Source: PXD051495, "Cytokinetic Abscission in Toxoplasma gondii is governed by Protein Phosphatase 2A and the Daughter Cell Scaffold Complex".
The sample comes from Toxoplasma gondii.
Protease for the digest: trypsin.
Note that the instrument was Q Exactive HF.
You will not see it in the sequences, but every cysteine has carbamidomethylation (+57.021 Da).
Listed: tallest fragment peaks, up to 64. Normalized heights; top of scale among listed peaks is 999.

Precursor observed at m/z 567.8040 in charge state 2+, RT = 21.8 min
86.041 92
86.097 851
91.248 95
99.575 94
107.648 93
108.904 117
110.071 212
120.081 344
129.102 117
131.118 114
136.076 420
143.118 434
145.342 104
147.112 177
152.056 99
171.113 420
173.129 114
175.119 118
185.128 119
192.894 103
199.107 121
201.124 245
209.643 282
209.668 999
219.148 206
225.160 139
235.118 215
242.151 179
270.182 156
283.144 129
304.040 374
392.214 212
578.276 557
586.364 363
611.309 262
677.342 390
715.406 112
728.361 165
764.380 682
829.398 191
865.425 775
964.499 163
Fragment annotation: y1+ +K (147.11); y4+ +SGT (392.21); y6+ +GE (578.28); y7+ +V (677.34); y8+ +S (764.38); y9+ +T (865.43); y10+ +V (964.50); b2+ +GL (171.11); b3+ +V (270.18); y1-H2O+ (129.10); a2+ (143.12); int. VT-CO (173.13); int. VT (201.12); immonium L/I (86.10)
Best candidate: GLVTSVGESGTK - 0.99
Modified residues: none; Source protein: lipoate--protein ligase (TGRH88_079780, A0A7J6K3Y5); Residues: 132-143; Taxon: Toxoplasma gondii; Precursor neutral mass: 1133.593 Da; Order not fixed by the main ion series: G1-L2, G7-E8, S9-T11